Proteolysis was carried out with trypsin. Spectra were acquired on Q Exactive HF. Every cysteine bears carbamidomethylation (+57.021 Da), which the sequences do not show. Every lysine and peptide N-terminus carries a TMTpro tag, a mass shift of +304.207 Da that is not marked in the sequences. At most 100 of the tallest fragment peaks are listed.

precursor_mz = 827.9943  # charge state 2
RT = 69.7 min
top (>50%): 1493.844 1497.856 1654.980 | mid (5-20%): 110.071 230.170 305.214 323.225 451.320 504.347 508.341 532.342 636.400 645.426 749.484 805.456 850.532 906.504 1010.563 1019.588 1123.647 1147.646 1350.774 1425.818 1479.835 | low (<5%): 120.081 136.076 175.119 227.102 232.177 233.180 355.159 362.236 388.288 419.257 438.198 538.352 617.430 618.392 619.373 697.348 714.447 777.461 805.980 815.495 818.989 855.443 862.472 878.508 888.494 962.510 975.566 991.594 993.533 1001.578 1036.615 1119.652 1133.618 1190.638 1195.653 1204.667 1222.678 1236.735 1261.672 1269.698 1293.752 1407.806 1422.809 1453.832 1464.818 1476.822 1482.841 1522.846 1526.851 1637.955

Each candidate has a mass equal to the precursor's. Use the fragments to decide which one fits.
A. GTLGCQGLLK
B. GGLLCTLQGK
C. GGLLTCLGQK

Candidate B, GGLLCTLQGK. Matching b and y ions: 4 for A, 18 for B and 14 for C.

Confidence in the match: 0.99
Explained peaks: prec (1654.980); y2 (508.341); b4 (645.426); b8 (1147.646); b3 (532.342); b7 (1019.588); b6 (906.504); y6 (1010.563); y3 (636.400); b5 (805.456); y1 (451.320); y4 (749.484); y5 (850.532); y7 (1123.647); whole tag (305.214); a3 (504.347); b2 (419.257); b9 (1204.667); b1 (362.236); y3-NH3 (619.373); b7-H2O (1001.578); a5 (777.461); a7 (991.594); y9 (1293.752); a4 (617.430); b6-H2O (888.494); a8 (1119.652); prec-H2O²⁺ (818.989); a6 (878.508); y6-NH3 (993.533); y8 (1236.735); y3-H2O (618.392)